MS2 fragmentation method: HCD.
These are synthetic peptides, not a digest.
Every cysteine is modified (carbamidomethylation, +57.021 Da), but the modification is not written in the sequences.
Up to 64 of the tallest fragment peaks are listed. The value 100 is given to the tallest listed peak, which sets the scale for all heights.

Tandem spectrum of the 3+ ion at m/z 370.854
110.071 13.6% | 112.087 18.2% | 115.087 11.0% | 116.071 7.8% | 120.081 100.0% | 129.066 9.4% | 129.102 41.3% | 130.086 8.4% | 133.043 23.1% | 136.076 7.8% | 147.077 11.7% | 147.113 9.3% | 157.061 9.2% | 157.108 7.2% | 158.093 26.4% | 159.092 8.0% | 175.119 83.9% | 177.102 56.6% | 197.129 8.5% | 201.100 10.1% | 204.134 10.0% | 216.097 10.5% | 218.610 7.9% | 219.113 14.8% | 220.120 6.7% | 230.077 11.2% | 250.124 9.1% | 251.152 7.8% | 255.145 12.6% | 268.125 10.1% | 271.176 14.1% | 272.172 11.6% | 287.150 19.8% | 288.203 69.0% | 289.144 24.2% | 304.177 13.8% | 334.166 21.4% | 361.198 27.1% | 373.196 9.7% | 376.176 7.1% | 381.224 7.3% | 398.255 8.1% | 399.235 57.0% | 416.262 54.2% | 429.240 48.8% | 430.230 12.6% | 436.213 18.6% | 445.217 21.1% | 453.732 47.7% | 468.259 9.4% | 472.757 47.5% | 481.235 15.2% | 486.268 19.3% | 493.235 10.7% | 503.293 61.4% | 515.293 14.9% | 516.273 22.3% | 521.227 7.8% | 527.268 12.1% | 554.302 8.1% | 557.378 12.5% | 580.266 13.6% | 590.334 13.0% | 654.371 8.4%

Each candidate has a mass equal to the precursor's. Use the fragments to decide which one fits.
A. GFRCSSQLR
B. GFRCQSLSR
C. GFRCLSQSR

Candidate A: GFRCSSQLR. Matched ions (b and y): 8 for A, 6 for B and 6 for C.

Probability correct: 99%
Marked peaks: 120.081 [F immonium], 175.119 [y_1+], 288.203 [y_2+], 503.293 [y_4+], 399.235 [y_3-NH3+], 177.102 [a_2+], 416.262 [y_3+], 453.732 [y_7++], 361.198 [b_3+], 158.093 [y_1-NH3+], 133.043 [C(cam) immonium], 445.217 [y_7-NH3++], 287.150 [y_5-NH3++], 486.268 [y_4-NH3+], 112.087 [R-NH3 immonium], 271.176 [y_2-NH3+], 304.177 [FR internal], 527.268 [y_8++], 493.235 [a_4+], 216.097 [SQ internal], 521.227 [b_4+], 157.108 [y_1-H2O+]